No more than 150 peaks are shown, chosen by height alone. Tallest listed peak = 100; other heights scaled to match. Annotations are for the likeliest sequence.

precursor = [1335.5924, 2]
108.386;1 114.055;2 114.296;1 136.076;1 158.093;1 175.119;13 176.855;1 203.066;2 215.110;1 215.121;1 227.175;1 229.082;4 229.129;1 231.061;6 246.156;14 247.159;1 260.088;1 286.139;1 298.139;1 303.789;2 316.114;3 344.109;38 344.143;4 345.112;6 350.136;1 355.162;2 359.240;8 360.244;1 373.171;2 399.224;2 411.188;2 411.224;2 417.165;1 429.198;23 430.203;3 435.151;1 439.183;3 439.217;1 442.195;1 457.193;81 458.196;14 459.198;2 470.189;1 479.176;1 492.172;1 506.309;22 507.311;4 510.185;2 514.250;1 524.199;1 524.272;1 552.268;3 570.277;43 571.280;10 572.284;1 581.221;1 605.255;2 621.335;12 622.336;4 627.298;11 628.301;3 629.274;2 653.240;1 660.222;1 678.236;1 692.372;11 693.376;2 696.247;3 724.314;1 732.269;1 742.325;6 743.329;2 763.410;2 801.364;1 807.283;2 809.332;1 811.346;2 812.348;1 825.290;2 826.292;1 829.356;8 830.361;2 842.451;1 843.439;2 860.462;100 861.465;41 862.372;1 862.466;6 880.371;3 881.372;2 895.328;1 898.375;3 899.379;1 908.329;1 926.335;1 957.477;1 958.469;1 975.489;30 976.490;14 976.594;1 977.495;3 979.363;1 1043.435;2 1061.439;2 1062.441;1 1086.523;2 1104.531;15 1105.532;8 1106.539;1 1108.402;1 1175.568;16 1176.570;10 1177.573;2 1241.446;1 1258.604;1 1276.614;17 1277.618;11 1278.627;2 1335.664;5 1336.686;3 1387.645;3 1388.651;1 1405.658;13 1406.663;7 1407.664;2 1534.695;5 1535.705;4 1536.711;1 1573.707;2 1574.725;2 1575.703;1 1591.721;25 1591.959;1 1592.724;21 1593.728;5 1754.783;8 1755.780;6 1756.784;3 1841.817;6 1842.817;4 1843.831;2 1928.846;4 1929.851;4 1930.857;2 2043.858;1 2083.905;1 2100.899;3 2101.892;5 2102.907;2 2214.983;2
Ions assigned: 175.119 y1+ +R, 246.156 y2+ +A, 359.240 y3+ +L, 506.309 y4+ +F, 621.335 y5+ +D, 692.372 y6+ +A, 763.410 y7+ +A, 860.462 y8+ +P, 975.489 y9+ +D, 1104.531 y10+ +E, 1175.568 y11+ +A, 1276.614 y12+ +T, 1405.658 y13+ +E, 1534.695 y14+ +E, 1591.721 y15+ +G, 1754.783 y16+ +Y, 1841.817 y17+ +S, 1928.846 y18+ +S, 2100.899 y20+ +GD, 114.055 b1+ +(ac)-A, 229.082 b2+ +D, 344.109 b3+ +D, 457.193 b4+ +L, 570.277 b5+ +L, 627.298 b6+ +G, 742.325 b7+ +D, 829.356 b8+ +S, 158.093 y1-NH3+, 229.129 y2-NH3+, 842.451 y8-H2O+, 843.439 y8-NH3+, 957.477 y9-H2O+, 958.469 y9-NH3+, 1086.523 y10-H2O+, 1258.604 y12-H2O+, 1387.645 y13-H2O+, 1573.707 y15-H2O+, 439.183 b4-H2O+, 552.268 b5-H2O+, 724.314 b7-H2O+, 811.346 b8-H2O+, 898.375 b9-H2O+, 1061.439 b10-H2O+, 316.114 a3+, 429.198 a4+, 801.364 a8+, 203.066 internal DS, 227.175 internal LL, 231.061 internal DD, 260.088 internal GDS, 286.139 internal LGD, 344.143 internal DDL, 350.136 internal YGE, 355.162 internal DPAA, 373.171 internal LGDS, 399.224 internal DLLG, 417.165 internal GEET, 479.176 internal YGEE, 136.076 imm. Y, 247.159 y2+ M+1, 345.112 b3+ M+1, 360.244 y3+ M+1, 430.203 a4+ M+1, 458.196 b4+ M+1, 459.198 b4+ M+2, 507.311 y4+ M+1, 571.280 b5+ M+1, 572.284 b5+ M+2, 622.336 y5+ M+1, 628.301 b6+ M+1, 693.376 y6+ M+1, 743.329 b7+ M+1, 812.348 b8-H2O+ M+1, 830.361 b8+ M+1, 861.465 y8+ M+1, 862.466 y8+ M+2, 899.379 b9-H2O+ M+1, 976.490 y9+ M+1, 977.495 y9+ M+2, 1062.441 b10-H2O+ M+1, 1105.532 y10+ M+1, 1106.539 y10+ M+2, 1176.570 y11+ M+1, 1177.573 y11+ M+2, 1277.618 y12+ M+1, 1278.627 y12+ M+2, 1388.651 y13-H2O+ M+1, 1406.663 y13+ M+1, 1407.664 y13+ M+2, 1535.705 y14+ M+1, 1536.711 y14+ M+2, 1592.724 y15+ M+1, 1593.728 y15+ M+2, 1755.780 y16+ M+1, 1756.784 y16+ M+2, 1842.817 y17+ M+1, 1843.831 y17+ M+2, 1929.851 y18+ M+1, 1930.857 y18+ M+2, 2101.892 y20+ M+1, 2102.907 y20+ M+2
Proposed peptide: (ac)-ADDLLGDSSYGEETAEDPAADFLAR (0.99)
Molecular formula: C113H168N28O47; Error: +3.2 ppm; Explained intensity: 92%; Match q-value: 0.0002; Protein: Clathrin light chain (LOC116291956, A0A6P8HQW3); Precursor neutral mass: 2669.170 Da; Residues the ladder does not order: none

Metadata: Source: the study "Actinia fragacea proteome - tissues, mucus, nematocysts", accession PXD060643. The sample analysed here came from Actinia fragacea. Recorded for this sample: extract: SDT buffer protein extract, trypsin digest. The digest was prepared with trypsin. Measured on Q Exactive HF (HCD).